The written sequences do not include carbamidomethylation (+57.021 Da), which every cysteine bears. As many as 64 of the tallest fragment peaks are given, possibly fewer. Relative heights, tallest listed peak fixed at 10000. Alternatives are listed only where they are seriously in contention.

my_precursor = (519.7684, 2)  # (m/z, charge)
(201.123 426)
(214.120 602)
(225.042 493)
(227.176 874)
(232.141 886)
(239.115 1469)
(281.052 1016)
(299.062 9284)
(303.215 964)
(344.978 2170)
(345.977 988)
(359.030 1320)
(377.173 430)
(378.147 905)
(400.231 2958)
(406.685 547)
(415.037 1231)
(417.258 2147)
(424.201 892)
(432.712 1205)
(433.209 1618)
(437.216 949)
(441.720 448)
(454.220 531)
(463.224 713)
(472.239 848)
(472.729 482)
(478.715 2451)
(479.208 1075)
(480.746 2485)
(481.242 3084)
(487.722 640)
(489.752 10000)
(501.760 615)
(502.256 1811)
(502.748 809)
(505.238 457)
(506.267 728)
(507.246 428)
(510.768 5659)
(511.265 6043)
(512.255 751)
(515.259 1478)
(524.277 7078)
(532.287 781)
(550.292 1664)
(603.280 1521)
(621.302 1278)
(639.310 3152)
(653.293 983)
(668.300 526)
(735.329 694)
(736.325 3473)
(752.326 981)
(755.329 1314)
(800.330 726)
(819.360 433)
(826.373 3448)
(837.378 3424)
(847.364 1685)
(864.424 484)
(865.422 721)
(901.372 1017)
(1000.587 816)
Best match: LLLEDNKR plus a calcium ion in place of two protons (+37.947 Da), site not determined [high]
Protein match: Basic juvenile hormone-suppressible protein 1 (LOC113509921, A0A6J1WF64)
Protein's organism: Galleria mellonella
Observed mass: 1037.522 Da
Annotated peaks:
(201.123 426) none
(214.120 602) none
(225.042 493) none
(227.176 874) b_2
(232.141 886) none
(239.115 1469) none
(281.052 1016) none
(299.062 9284) none
(303.215 964) y_2
(344.978 2170) none
(345.977 988) none
(359.030 1320) none
(377.173 430) none
(378.147 905) none
(400.231 2958) y_3-NH3
(406.685 547) y_6^2+
(415.037 1231) none
(417.258 2147) y_3
(424.201 892) b_7-NH3^2+
(432.712 1205) b_7^2+
(433.209 1618) none
(437.216 949) none
(441.720 448) none
(454.220 531) y_7-H2O^2+
(463.224 713) y_7^2+
(472.239 848) none
(472.729 482) none
(478.715 2451) none
(479.208 1075) none
(480.746 2485) none
(481.242 3084) none
(487.722 640) none
(489.752 10000) none
(501.760 615) none
(502.256 1811) none
(502.748 809) none
(505.238 457) none
(506.267 728) none
(507.246 428) b_4
(510.768 5659) precursor-H2O^2+
(511.265 6043) precursor-H2O^2+ M+1
(512.255 751) none
(515.259 1478) y_4-NH3
(524.277 7078) none
(532.287 781) y_4
(550.292 1664) none
(603.280 1521) none
(621.302 1278) none
(639.310 3152) none
(653.293 983) none
(668.300 526) none
(735.329 694) none
(736.325 3473) b_6
(752.326 981) none
(755.329 1314) none
(800.330 726) none
(819.360 433) none
(826.373 3448) none
(837.378 3424) none
(847.364 1685) none
(864.424 484) b_7
(865.422 721) none
(901.372 1017) none
(1000.587 816) none

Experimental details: In terms of species, the sample is from Galleria mellonella. Experimental condition: material: saliva; time: larva; medium: beeswax. The enzyme used for digestion was trypsin. The instrument was Q Exactive HF.